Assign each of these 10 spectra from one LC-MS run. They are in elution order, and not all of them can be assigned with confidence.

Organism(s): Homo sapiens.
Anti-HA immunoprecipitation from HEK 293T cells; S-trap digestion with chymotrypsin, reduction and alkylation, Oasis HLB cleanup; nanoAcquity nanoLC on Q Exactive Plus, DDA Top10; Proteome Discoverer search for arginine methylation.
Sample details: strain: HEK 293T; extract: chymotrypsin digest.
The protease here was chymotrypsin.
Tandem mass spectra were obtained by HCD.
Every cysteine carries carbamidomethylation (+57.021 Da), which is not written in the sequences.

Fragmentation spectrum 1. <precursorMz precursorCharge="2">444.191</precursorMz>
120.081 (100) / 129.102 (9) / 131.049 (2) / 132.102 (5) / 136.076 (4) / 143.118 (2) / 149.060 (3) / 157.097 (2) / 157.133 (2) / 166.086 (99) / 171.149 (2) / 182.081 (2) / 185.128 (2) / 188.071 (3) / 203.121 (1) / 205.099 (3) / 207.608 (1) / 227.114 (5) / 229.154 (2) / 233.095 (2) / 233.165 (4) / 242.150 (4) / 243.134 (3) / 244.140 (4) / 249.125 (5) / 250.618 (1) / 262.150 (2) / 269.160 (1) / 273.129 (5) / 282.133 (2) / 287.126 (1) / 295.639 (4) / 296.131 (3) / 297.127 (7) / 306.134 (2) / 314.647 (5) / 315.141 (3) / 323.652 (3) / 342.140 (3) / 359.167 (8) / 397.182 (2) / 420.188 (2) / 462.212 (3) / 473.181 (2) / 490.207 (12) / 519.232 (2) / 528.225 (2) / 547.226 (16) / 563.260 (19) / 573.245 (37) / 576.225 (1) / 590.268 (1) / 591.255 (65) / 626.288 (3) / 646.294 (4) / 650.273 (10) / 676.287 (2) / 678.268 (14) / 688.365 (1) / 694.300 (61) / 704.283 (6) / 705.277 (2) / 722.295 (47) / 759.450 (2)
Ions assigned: {"y1 +F": 166.086, "y2 +M": 297.127, "b2 +SR": 244.140, "b3 +D": 359.167, "b4 +M": 490.207, "b5 +T": 591.255, "b5^2+": 296.131, "b6 +M": 722.295, "b2-NH3": 227.114, "b3-NH3": 342.140, "b4-NH3": 473.181, "b5-H2O": 573.245, "b5-H2O^2+": 287.126, "b6-H2O": 704.283, "a4": 462.212, "a5": 563.260, "a6": 694.300, "internal MT-CO": 205.099, "internal MT": 233.095, "imm. F": 120.081}
Putative peptide: SRDMTMF
Confidence in the match: 90%
Modifications: none
Organism: Homo sapiens
Residues whose order the peaks leave open: S1-R2

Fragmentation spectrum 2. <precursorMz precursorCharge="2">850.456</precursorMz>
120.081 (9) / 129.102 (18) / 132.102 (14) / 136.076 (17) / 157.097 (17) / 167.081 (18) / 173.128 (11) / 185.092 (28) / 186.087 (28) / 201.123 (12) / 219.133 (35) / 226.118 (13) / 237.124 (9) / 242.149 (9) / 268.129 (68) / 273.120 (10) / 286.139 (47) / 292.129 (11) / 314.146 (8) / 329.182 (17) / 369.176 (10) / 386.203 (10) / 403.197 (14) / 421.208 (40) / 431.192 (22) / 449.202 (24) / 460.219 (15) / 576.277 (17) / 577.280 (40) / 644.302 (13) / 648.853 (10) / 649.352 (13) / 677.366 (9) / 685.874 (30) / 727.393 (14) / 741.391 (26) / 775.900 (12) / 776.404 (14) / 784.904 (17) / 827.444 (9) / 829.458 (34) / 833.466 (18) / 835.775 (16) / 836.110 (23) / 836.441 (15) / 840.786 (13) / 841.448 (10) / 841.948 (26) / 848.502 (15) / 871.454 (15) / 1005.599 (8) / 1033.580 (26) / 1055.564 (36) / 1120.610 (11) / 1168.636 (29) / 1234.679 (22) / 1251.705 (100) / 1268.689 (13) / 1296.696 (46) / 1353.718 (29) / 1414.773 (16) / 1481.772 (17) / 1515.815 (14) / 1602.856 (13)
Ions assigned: none made
Putative peptide: no reliable match

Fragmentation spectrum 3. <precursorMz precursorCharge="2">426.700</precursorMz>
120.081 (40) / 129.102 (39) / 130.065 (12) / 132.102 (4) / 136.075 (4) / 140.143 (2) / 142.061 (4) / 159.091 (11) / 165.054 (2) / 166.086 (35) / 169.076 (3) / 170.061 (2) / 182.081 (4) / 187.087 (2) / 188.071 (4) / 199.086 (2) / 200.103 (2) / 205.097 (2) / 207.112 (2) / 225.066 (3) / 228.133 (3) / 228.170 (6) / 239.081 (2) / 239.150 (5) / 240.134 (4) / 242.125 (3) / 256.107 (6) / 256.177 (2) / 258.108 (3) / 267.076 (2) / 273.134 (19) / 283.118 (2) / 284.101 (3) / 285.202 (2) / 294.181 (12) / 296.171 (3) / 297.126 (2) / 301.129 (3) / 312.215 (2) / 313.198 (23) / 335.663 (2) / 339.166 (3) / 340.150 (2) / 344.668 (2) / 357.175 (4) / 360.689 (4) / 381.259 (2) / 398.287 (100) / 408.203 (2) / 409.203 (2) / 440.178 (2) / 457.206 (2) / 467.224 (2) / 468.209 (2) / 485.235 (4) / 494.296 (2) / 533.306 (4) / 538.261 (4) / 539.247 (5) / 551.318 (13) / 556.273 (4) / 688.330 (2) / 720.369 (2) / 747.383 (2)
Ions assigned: {"y1 +F": 166.086, "y2 +M": 297.126, "b2 +QE": 258.108, "b3 +V": 357.175, "b4 +Q": 485.235, "b5 +A": 556.273, "b3-H2O": 339.166, "b3-NH3": 340.150, "b4-H2O": 467.224, "b4-NH3": 468.209, "b5-H2O": 538.261, "b5-NH3": 539.247, "imm. F": 120.081}
Putative peptide: QEVQAMF
Confidence in the match: 90%
Modifications: none
Organism: Homo sapiens
Residues whose order the peaks leave open: Q1-E2

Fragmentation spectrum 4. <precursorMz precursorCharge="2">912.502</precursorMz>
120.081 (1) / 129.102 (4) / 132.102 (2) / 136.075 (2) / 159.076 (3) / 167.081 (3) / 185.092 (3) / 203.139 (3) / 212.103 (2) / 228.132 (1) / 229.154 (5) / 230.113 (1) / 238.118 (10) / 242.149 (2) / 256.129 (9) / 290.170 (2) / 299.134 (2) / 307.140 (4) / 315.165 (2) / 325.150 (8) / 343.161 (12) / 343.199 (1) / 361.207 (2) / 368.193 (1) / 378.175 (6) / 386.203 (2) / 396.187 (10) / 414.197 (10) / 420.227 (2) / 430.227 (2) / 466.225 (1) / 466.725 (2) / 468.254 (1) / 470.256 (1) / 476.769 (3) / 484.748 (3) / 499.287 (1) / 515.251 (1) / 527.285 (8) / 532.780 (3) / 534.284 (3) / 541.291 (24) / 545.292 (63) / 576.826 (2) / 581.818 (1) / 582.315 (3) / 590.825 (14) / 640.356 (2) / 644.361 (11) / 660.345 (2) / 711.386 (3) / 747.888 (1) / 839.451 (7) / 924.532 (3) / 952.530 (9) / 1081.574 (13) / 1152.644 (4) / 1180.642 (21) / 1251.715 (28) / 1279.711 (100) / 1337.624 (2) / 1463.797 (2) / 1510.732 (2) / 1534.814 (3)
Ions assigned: none made
Putative peptide: unassigned

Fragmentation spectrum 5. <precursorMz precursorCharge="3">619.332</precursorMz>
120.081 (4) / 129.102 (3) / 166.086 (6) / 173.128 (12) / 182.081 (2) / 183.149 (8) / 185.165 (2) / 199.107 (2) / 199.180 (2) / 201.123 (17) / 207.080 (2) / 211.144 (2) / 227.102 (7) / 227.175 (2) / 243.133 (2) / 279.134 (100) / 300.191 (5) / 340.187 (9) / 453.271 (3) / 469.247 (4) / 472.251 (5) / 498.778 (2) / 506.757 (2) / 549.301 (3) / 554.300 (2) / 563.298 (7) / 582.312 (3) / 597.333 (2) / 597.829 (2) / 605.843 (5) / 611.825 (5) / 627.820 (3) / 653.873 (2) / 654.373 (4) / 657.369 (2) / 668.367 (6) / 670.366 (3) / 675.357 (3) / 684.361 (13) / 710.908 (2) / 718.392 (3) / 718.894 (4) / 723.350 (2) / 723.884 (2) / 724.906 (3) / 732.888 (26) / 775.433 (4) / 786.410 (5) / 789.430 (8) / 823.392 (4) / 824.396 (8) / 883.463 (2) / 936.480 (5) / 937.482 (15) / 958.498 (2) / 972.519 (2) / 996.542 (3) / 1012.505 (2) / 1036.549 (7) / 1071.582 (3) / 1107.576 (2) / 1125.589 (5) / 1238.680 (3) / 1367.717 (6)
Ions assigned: none made
Putative peptide: no peptide assigned

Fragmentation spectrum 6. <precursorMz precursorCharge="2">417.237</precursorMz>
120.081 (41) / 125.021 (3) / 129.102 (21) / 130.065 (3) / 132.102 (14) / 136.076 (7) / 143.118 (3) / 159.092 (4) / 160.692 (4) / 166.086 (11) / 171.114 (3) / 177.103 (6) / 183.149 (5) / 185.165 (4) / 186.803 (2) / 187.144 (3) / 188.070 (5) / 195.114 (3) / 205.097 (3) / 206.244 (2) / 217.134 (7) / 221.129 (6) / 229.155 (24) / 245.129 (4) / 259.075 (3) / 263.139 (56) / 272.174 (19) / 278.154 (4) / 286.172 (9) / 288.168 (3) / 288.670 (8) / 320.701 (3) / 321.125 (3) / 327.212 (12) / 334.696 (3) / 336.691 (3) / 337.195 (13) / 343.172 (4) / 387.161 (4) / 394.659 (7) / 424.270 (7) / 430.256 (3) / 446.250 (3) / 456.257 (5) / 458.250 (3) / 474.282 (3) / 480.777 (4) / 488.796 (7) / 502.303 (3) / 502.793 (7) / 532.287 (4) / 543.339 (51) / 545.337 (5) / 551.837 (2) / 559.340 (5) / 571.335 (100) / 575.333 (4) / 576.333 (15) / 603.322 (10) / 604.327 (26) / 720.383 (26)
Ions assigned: {"y1 +F": 166.086, "y2 +P": 263.139, "y6": 720.383, "b2 +LG": 171.114, "b3 +R": 327.212, "b4 +P": 424.270, "b5 +F": 571.335, "b5^2+": 286.172, "b6^2+ +P": 334.696, "y2-H2O": 245.129, "a2": 143.118, "a5": 543.339, "internal GRPF": 458.250, "imm. F": 120.081}
Putative peptide: LGRPFPF
Confidence in the match: 90%
Modifications: none
Organism: Homo sapiens
Residues whose order the peaks leave open: none

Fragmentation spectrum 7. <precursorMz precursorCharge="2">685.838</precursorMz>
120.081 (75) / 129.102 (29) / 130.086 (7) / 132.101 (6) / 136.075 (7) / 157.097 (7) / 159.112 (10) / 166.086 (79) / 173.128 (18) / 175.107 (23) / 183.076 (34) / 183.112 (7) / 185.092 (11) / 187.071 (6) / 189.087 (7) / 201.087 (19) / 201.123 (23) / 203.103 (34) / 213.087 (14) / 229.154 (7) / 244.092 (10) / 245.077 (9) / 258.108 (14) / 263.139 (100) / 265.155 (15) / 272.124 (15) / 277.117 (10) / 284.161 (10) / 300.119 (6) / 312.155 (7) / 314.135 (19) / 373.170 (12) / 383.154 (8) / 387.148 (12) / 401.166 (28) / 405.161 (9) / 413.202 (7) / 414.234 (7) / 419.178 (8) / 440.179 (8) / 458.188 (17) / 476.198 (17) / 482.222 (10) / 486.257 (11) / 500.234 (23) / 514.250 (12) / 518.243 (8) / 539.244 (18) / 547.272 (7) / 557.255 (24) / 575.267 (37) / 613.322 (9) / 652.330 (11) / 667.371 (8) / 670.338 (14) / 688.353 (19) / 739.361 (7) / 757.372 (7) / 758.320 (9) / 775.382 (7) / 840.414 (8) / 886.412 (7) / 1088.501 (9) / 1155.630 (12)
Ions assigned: {"y1 +F": 166.086, "y2 +V": 265.155, "b2 +TT": 203.103, "b4 +SD": 405.161, "b5 +A": 476.198, "b6 +V": 575.267, "b7 +I": 688.353, "b8 +S": 775.382, "b2-H2O": 185.092, "b3-H2O": 272.124, "b4-H2O": 387.148, "b5-H2O": 458.188, "b6-H2O": 557.255, "b7-H2O": 670.338, "b8-H2O": 757.372, "b11-H2O": 1088.501, "a2": 175.107, "a6": 547.272, "internal IS-CO": 173.128, "internal IS-H2O": 183.112, "internal DA": 187.071, "internal TS": 189.087, "internal IS": 201.123, "internal SDAV": 373.170, "internal STET": 419.178, "imm. F": 120.081}
Putative peptide: TTSDAVISTETVF
Confidence in the match: 99%
Modifications: none
Organism: Homo sapiens
Residues whose order the peaks leave open: S3-D4, T9-T11

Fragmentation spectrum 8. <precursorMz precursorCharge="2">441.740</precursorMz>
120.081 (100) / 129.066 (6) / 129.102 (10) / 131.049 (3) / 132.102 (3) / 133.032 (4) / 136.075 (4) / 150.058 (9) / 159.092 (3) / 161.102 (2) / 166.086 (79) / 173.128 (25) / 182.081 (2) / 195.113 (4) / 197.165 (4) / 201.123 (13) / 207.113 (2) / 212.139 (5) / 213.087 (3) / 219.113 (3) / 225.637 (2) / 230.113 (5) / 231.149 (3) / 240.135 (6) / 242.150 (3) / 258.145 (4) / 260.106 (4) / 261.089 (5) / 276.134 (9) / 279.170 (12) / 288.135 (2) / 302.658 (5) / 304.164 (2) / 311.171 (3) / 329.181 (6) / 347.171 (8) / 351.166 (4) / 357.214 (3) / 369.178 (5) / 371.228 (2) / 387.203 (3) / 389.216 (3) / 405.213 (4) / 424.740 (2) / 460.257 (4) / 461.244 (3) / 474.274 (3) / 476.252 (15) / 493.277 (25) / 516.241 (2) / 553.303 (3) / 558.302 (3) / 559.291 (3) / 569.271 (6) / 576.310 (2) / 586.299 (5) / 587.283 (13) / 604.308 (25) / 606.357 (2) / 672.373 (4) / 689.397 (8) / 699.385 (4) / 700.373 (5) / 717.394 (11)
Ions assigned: {"y1 +F": 166.086, "y2 +L": 279.170, "b2 +KE": 258.145, "b3 +A": 329.181, "b4 +F": 476.252, "b5 +Q": 604.308, "b5^2+": 302.658, "b6 +L": 717.394, "y3-H2O": 389.216, "b2-H2O": 240.135, "b3-H2O": 311.171, "b4-NH3^2+": 230.113, "b5-H2O": 586.299, "b5-NH3": 587.283, "b6-H2O": 699.385, "b6-NH3": 700.373, "a5": 576.310, "a6": 689.397, "internal AF": 219.113, "internal QL": 242.150, "internal FQ": 276.134, "internal AFQ": 347.171, "internal AFQL": 460.257, "imm. F": 120.081}
Putative peptide: KEAFQLF
Confidence in the match: 85%
Modifications: none
Organism: Homo sapiens
Residues whose order the peaks leave open: K1-E2

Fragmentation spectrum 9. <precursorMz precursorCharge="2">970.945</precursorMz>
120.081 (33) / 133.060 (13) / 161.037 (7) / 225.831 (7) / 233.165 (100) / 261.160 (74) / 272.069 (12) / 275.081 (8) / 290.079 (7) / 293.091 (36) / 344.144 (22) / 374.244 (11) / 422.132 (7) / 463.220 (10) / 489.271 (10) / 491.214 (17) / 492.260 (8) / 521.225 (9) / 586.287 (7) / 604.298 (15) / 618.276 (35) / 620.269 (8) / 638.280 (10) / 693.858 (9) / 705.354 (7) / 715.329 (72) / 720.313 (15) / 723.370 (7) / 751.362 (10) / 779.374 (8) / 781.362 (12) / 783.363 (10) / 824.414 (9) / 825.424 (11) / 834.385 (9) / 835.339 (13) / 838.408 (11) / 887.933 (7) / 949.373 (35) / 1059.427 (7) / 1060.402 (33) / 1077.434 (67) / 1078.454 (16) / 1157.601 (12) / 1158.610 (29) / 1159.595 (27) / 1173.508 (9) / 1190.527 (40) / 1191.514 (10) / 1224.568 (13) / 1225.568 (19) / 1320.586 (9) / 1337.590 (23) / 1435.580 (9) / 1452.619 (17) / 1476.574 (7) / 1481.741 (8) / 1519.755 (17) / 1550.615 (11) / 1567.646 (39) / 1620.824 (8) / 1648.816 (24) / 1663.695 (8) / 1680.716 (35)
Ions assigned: none made
Putative peptide: no confident match

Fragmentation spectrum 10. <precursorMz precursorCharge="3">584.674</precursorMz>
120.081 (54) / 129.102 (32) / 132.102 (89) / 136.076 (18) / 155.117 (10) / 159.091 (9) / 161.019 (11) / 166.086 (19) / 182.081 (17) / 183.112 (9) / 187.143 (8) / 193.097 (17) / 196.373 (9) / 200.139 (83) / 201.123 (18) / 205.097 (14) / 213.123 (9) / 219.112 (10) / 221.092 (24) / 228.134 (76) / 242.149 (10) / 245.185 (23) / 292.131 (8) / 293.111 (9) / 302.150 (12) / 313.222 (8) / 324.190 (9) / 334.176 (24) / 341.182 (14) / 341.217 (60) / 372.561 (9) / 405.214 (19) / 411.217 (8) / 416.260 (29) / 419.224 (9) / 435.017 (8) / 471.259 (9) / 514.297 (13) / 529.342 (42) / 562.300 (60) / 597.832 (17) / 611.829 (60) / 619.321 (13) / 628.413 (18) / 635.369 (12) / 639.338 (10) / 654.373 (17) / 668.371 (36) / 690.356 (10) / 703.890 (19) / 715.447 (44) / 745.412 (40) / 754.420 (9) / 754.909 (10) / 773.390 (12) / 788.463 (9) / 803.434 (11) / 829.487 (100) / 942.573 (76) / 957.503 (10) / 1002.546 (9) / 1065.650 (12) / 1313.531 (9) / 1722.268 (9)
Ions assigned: {"y1 +L": 132.102, "y2 +L": 245.185, "b2 +GY": 221.092, "b3 +I": 334.176, "b4 +A": 405.214, "b11^2+": 562.300, "b12^2+ +V": 611.829, "b13^2+ +L": 668.371, "b14^2+ +A": 703.890, "b15^2+ +T": 754.420, "b15-H2O^2+": 745.412, "a2": 193.097, "internal AIG": 242.149, "internal IAK": 313.222, "imm. Y": 136.076}
Putative peptide: GYIAKAIGPHDVLATLL
Confidence in the match: 98%
Modifications: none
Organism: Homo sapiens
Residues whose order the peaks leave open: G1-Y2, K5-D11